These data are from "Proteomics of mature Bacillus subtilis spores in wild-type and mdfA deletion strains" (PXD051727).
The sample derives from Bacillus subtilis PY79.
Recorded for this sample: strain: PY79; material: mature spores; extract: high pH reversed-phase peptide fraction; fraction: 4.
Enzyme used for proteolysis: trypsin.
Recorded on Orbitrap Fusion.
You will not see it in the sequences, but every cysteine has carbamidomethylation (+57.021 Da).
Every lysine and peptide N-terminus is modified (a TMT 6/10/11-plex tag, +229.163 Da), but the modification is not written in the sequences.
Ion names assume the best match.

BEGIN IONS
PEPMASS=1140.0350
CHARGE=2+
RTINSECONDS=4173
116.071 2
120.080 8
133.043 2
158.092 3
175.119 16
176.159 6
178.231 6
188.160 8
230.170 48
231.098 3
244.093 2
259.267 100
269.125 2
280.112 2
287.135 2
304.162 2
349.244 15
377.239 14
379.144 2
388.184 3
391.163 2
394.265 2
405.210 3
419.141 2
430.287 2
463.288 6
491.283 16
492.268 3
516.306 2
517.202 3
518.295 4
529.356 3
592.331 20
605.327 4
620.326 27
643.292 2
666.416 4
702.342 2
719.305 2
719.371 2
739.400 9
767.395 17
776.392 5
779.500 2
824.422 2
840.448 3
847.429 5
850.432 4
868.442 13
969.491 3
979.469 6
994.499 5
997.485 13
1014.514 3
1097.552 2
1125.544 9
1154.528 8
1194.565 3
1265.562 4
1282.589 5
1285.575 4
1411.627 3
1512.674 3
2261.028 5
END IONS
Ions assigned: {"120.080": "F immonium", "133.043": "C(cam) immonium", "158.092": "y1-NH3", "175.119": "y1", "230.170": "whole tag", "231.098": "internal TE", "244.093": "internal NE", "287.135": "y2-NH3", "304.162": "y2", "349.244": "a1", "377.239": "b1", "379.144": "internal CFA", "388.184": "y3-NH3", "391.163": "internal NEF", "405.210": "y3", "463.288": "a2", "491.283": "b2", "518.295": "y4", "592.331": "a3", "605.327": "y5", "620.326": "b3", "702.342": "y6-NH3", "719.371": "y6", "739.400": "a4", "767.395": "b4", "776.392": "y7", "840.448": "a5", "847.429": "y8", "850.432": "b5-H2O", "868.442": "b5", "969.491": "a6", "979.469": "b6-H2O", "994.499": "y9", "997.485": "b6", "1097.552": "a7", "1125.544": "b7", "1154.528": "y10", "1265.562": "y11-NH3", "1282.589": "y11", "1285.575": "b8", "1411.627": "y12", "1512.674": "y13"}
Candidates, best first:
- FNEFTEQCFAGNSLTER	confident
Theoretical neutral mass: 2278.0527 Da; Precursor error: +1.2 ppm; Share of listed intensity explained: 66%; Backbone bonds with an ion: 16 of 16; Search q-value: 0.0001; Source protein: Uncharacterized protein YurZ (yurZ, O32166); Measured neutral mass: 2278.055 Da